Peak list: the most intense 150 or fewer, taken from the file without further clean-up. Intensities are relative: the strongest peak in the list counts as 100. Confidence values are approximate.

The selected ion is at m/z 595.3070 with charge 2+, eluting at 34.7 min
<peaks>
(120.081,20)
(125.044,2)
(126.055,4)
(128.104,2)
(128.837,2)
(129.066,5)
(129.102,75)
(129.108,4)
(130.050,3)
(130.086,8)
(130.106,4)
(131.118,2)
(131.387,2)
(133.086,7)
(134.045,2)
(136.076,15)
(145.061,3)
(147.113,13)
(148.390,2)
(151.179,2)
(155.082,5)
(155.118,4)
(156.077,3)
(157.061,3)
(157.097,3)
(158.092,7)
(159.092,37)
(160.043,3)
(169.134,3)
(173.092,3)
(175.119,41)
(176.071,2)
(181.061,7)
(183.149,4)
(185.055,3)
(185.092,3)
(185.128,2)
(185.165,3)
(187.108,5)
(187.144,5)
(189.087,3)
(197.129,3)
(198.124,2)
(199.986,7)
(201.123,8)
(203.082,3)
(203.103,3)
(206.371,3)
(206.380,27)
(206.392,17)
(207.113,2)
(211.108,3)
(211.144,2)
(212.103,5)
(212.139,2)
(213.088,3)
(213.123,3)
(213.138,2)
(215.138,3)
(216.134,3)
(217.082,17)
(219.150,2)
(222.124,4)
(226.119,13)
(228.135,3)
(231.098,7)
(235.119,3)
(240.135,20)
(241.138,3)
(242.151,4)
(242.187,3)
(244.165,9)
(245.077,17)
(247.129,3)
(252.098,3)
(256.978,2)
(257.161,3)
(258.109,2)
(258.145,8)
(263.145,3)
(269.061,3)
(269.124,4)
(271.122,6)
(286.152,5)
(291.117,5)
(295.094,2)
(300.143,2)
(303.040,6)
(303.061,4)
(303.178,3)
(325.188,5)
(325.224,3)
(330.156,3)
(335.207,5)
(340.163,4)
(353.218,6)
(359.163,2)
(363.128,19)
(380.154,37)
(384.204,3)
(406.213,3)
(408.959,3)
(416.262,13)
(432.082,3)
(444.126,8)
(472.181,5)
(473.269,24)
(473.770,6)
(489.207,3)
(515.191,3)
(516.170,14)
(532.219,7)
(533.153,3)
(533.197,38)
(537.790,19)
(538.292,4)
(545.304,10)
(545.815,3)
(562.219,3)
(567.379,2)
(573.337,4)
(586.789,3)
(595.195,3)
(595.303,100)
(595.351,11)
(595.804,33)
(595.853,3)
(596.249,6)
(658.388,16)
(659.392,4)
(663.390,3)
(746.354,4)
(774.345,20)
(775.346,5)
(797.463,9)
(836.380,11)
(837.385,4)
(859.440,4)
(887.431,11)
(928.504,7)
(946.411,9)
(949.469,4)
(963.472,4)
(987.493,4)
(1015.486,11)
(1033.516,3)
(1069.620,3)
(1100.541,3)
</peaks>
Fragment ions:
y1: 175.119
y2: 303.178
y3: 416.262
y4: 545.304
y5: 658.388
y7++: 473.269
y8++: 537.790
b2: 245.077
b4: 532.219
b6: 774.345
b7: 887.431
b8: 1015.486
y1-NH3: 158.092
y2-NH3: 286.152
y6-NH3: 797.463
y7-NH3: 928.504
b4-NH3: 515.191
a2: 217.082
a6: 746.354
a7: 859.440
a8: 987.493
p-NH3++: 586.789
p++: 595.303
y7++ isotope: 473.770
y8++ isotope: 538.292
p++ isotope: 595.804
y5 isotope: 659.392
b6 isotope: 775.346
Candidates, best first:
* DEMRLELQR (confident)
PTMs: none | Calculated monoisotopic mass: 1188.5921 Da | Mass error: +6.2 ppm | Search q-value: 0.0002 | Source protein: Somatostatin (SST, P61278) | Location: 80-88 | Organism: Homo sapiens | Precursor neutral mass: 1188.599 Da | Specificity: one end was not made by the enzyme

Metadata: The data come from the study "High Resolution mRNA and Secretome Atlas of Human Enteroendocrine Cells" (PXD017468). The analysed material came from Homo sapiens. Conditioned medium collected 24 h after 10 µM forskolin stimulation; 10 kDa filtrate peptides desalted by C18 and SCX STAGE tips; nano-LC on Poroshell C18 (95 min gradient), Orbitrap HF-X, data-dependent top-15 HCD. Protein cleavage by trypsin. MS/MS fragmentation: HCD.